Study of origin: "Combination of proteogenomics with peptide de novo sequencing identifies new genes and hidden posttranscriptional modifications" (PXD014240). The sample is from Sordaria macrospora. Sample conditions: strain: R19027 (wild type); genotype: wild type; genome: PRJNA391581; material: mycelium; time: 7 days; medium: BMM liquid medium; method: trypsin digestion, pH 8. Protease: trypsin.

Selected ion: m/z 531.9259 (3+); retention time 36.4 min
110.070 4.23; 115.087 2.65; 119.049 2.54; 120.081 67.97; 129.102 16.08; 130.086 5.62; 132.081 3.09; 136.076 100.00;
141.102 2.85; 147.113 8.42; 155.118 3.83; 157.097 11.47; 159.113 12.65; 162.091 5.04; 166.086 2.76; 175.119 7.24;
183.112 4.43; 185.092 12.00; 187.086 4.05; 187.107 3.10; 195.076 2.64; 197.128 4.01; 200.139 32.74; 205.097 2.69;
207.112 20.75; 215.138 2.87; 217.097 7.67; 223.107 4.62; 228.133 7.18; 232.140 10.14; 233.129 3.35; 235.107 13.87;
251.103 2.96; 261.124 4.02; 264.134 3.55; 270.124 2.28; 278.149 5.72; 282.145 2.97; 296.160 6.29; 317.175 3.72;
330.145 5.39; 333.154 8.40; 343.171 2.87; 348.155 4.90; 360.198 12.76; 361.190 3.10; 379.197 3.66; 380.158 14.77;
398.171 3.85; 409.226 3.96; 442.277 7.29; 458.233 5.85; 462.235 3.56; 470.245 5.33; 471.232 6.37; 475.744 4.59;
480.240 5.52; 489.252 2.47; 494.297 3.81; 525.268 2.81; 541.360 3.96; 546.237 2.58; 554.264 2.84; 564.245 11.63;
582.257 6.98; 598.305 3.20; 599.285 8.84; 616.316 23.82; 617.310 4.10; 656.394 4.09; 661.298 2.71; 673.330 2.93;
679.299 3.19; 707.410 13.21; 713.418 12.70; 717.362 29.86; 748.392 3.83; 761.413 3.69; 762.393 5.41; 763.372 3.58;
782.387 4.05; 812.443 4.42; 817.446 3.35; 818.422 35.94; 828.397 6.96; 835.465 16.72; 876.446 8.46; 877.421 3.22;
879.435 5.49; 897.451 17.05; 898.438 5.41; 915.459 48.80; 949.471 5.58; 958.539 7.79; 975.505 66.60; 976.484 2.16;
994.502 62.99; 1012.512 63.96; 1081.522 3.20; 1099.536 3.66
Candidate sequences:
1. FSYPSPPTTQQQGR	confident
Mods: none
Calculated monoisotopic mass: 1592.7583 Da
Error: -1.5 ppm
Share of listed intensity explained: 65%
Bond coverage: 11 of 13
Source protein: Altered inheritance of mitochondria protein 24, mitochondrial (SMACR_08357, A0A8S8ZPK5)
Residues: 35-48
Organism: Sordaria macrospora
Neutral mass: 1592.756 Da
Order taken from the database: F1-S2
Peak identities: 120.081 is imm(F); 136.076 is imm(Y); 157.097 is int PS-CO; 175.119 is y1; 185.092 is int PS; 207.112 is a2; 217.097 is b2-H2O; 223.107 is int SY-CO; 232.140 is y2; 233.129 is int YP-CO; 235.107 is b2; 251.103 is int SY; 261.124 is int YP; 264.134 is int PSP-H2O; 278.149 is int PPT-H2O; 282.145 is int PSP; 296.160 is int PPT; 330.145 is int SYP-H2O; 343.171 is y3-NH3; 348.155 is int SYP; 360.198 is y3; 379.197 is int PSPP; 380.158 is b3-H2O; 398.171 is b3; 458.233 is y8^2; 470.245 is y4-H2O; 471.232 is y4-NH3; 480.240 is int PSPPT; 525.268 is int PPTTQ; 564.245 is b5-H2O; 582.257 is b5; 599.285 is y5-NH3; 616.316 is y5; 661.298 is b6-H2O; 679.299 is b6; 717.362 is y6; 818.422 is y7; 877.421 is b8; 897.451 is y8-H2O; 898.438 is y8-NH3; 915.459 is y8; 994.502 is y9-H2O; 1012.512 is y9; 1081.522 is y10-H2O; 1099.536 is y10